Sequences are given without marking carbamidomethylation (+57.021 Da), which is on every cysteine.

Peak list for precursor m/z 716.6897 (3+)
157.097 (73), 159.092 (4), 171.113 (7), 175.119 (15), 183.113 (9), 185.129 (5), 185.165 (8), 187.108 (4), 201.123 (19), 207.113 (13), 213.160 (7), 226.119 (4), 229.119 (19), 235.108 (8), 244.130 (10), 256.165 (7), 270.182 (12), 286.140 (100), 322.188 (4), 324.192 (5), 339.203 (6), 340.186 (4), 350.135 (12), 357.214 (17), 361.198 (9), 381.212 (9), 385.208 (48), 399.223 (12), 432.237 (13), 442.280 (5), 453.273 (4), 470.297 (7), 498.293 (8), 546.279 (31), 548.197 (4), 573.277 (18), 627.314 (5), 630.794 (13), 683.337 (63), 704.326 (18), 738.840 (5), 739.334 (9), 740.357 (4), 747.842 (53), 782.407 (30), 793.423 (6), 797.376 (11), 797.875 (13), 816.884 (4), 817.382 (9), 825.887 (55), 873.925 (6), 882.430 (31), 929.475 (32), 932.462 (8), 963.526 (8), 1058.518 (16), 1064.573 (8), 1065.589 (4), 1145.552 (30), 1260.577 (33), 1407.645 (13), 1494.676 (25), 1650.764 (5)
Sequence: GVEVIGVSFDSEFVHNAWR (almost certain)
Modifications: none; Chemical formula: C98H142N26O29; Calculated mass: 2147.0436 Da; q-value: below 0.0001; From protein: Thioredoxin peroxidase (GPY51_09470, A0A6L9JIT7); Protein positions: 68-86
Peak annotations:
157.097 73 b2
159.092 4 imm W
171.113 7 int(IG)
175.119 15 y1
183.113 9 ?
185.129 5 ?
185.165 8 int(VI-28)
187.108 4 int(VS)
201.123 19 int(VE-28)
207.113 13 int(SF-28)
213.160 7 int(VI)
226.119 4 int(GVS-18)
229.119 19 int(VE)
235.108 8 int(SF)
244.130 10 int(GVS)
256.165 7 ?
270.182 12 int(VIG)
286.140 100 b3
322.188 4 ?
324.192 5 ?
339.203 6 ?
340.186 4 ?
350.135 12 int(SFD)
357.214 17 a4
361.198 9 y2
381.212 9 ?
385.208 48 b4
399.223 12 int(EVIG)
432.237 13 y3
442.280 5 ?
453.273 4 ?
470.297 7 a5
498.293 8 b5
546.279 31 y4
548.197 4 ?
573.277 18 y9^2
627.314 5 ?
630.794 13 y10^2
683.337 63 y5
704.326 18 y11^2
738.840 5 y12-18^2
739.334 9 y12-17^2
740.357 4 ?
747.842 53 y12^2
782.407 30 y6
793.423 6 ?
797.376 11 y13^2
797.875 13 y13^2 13C
816.884 4 y14-18^2
817.382 9 y14-17^2
825.887 55 y14^2
873.925 6 ?
882.430 31 y15^2
929.475 32 y7
932.462 8 ?
963.526 8 ?
1058.518 16 y8
1064.573 8 ?
1065.589 4 ?
1145.552 30 y9
1260.577 33 y10
1407.645 13 y11
1494.676 25 y12
1650.764 5 y14

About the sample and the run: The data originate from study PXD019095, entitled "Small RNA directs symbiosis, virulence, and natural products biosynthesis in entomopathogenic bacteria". The sample comes from Photorhabdus laumondii. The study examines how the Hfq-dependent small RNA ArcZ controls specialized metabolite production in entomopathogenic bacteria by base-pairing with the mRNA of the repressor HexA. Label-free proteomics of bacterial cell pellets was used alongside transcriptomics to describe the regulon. Cell pellets lysed in deoxycholate buffer, reduced with TCEP, alkylated with chloroacetamide, trypsin digested, desalted on C18 spin columns; nanoLC C18 30 min gradient on Q Exactive Plus, label-free quantification. Proteolytic enzyme: trypsin.